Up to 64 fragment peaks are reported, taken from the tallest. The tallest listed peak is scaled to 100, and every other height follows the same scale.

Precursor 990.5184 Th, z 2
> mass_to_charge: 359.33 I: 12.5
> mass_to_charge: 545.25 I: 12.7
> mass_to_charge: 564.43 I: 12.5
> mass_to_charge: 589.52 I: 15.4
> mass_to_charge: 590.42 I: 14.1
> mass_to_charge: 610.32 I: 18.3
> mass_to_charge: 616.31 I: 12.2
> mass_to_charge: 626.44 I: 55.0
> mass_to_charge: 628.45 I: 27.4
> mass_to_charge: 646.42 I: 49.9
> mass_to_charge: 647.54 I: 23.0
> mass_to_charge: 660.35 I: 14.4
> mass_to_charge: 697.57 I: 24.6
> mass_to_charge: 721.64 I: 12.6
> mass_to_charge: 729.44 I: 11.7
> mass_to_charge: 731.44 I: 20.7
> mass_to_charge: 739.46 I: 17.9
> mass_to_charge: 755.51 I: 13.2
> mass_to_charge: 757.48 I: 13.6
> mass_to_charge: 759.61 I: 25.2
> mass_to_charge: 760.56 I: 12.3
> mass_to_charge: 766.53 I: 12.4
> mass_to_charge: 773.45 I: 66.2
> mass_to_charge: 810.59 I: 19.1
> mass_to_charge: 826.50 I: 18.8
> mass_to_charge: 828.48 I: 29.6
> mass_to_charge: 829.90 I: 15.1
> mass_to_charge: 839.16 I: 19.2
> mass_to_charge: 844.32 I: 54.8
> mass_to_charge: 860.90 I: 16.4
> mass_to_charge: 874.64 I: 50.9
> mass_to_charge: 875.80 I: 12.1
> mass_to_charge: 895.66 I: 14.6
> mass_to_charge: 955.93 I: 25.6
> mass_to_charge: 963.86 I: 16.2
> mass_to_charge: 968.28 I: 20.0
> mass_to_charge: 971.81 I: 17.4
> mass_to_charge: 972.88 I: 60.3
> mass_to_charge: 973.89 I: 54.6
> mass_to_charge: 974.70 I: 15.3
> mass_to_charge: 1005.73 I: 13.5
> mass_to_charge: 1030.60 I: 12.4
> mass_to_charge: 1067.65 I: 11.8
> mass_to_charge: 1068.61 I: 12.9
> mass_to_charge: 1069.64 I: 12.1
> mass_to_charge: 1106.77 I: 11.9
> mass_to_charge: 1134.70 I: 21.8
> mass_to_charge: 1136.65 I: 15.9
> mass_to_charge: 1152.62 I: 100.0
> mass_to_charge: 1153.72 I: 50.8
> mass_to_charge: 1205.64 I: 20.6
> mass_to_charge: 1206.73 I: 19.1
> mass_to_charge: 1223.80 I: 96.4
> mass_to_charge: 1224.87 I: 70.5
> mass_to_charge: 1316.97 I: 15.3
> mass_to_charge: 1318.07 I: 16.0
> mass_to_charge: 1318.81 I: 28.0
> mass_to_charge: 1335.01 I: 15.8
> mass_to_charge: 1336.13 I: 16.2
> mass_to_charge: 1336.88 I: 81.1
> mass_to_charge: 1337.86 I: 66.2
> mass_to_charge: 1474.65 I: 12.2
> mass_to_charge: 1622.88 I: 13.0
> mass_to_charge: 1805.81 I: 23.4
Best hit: AITSATVIAYDDLGTEAIR 0.99
Modifications: none
Precursor mass error: +0.6 ppm
Cleavages seen: 9 of 18
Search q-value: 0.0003
Source protein: Fumarate hydratase subunit beta (SAMN02745229_02478, A0A1M5ZNR8)
Taxon: Butyrivibrio fibrisolvens
Neutral mass: 1979.022 Da
Fragment matches:
> mass_to_charge: 359.33 I: 12.5 annotation: y_3
> mass_to_charge: 545.25 I: 12.7 annotation: b_6
> mass_to_charge: 564.43 I: 12.5 annotation: none
> mass_to_charge: 589.52 I: 15.4 annotation: y_5
> mass_to_charge: 590.42 I: 14.1 annotation: none
> mass_to_charge: 610.32 I: 18.3 annotation: none
> mass_to_charge: 616.31 I: 12.2 annotation: none
> mass_to_charge: 626.44 I: 55.0 annotation: b_7-H2O
> mass_to_charge: 628.45 I: 27.4 annotation: y_6-H2O
> mass_to_charge: 646.42 I: 49.9 annotation: y_6
> mass_to_charge: 647.54 I: 23.0 annotation: y_6 isotope
> mass_to_charge: 660.35 I: 14.4 annotation: none
> mass_to_charge: 697.57 I: 24.6 annotation: none
> mass_to_charge: 721.64 I: 12.6 annotation: none
> mass_to_charge: 729.44 I: 11.7 annotation: a_8
> mass_to_charge: 731.44 I: 20.7 annotation: none
> mass_to_charge: 739.46 I: 17.9 annotation: b_8-H2O
> mass_to_charge: 755.51 I: 13.2 annotation: none
> mass_to_charge: 757.48 I: 13.6 annotation: b_8
> mass_to_charge: 759.61 I: 25.2 annotation: y_7
> mass_to_charge: 760.56 I: 12.3 annotation: y_7 isotope
> mass_to_charge: 766.53 I: 12.4 annotation: none
> mass_to_charge: 773.45 I: 66.2 annotation: none
> mass_to_charge: 810.59 I: 19.1 annotation: b_9-H2O
> mass_to_charge: 826.50 I: 18.8 annotation: none
> mass_to_charge: 828.48 I: 29.6 annotation: b_9
> mass_to_charge: 829.90 I: 15.1 annotation: none
> mass_to_charge: 839.16 I: 19.2 annotation: none
> mass_to_charge: 844.32 I: 54.8 annotation: none
> mass_to_charge: 860.90 I: 16.4 annotation: none
> mass_to_charge: 874.64 I: 50.9 annotation: y_8
> mass_to_charge: 875.80 I: 12.1 annotation: y_8 isotope
> mass_to_charge: 895.66 I: 14.6 annotation: none
> mass_to_charge: 955.93 I: 25.6 annotation: none
> mass_to_charge: 963.86 I: 16.2 annotation: none
> mass_to_charge: 968.28 I: 20.0 annotation: none
> mass_to_charge: 971.81 I: 17.4 annotation: none
> mass_to_charge: 972.88 I: 60.3 annotation: none
> mass_to_charge: 973.89 I: 54.6 annotation: none
> mass_to_charge: 974.70 I: 15.3 annotation: none
> mass_to_charge: 1005.73 I: 13.5 annotation: none
> mass_to_charge: 1030.60 I: 12.4 annotation: none
> mass_to_charge: 1067.65 I: 11.8 annotation: none
> mass_to_charge: 1068.61 I: 12.9 annotation: none
> mass_to_charge: 1069.64 I: 12.1 annotation: none
> mass_to_charge: 1106.77 I: 11.9 annotation: b_11
> mass_to_charge: 1134.70 I: 21.8 annotation: y_10-H2O
> mass_to_charge: 1136.65 I: 15.9 annotation: none
> mass_to_charge: 1152.62 I: 100.0 annotation: y_10
> mass_to_charge: 1153.72 I: 50.8 annotation: y_10 isotope
> mass_to_charge: 1205.64 I: 20.6 annotation: y_11-H2O
> mass_to_charge: 1206.73 I: 19.1 annotation: y_11-H2O isotope
> mass_to_charge: 1223.80 I: 96.4 annotation: y_11
> mass_to_charge: 1224.87 I: 70.5 annotation: y_11 isotope
> mass_to_charge: 1316.97 I: 15.3 annotation: none
> mass_to_charge: 1318.07 I: 16.0 annotation: none
> mass_to_charge: 1318.81 I: 28.0 annotation: y_12-H2O
> mass_to_charge: 1335.01 I: 15.8 annotation: b_13
> mass_to_charge: 1336.13 I: 16.2 annotation: b_13 isotope
> mass_to_charge: 1336.88 I: 81.1 annotation: y_12
> mass_to_charge: 1337.86 I: 66.2 annotation: y_12 isotope
> mass_to_charge: 1474.65 I: 12.2 annotation: none
> mass_to_charge: 1622.88 I: 13.0 annotation: none
> mass_to_charge: 1805.81 I: 23.4 annotation: none

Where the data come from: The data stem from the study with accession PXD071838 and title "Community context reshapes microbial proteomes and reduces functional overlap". The digesting enzyme was trypsin. Which fragmentation method? CID. The fragment scans are low resolution (about ±0.5 m/z).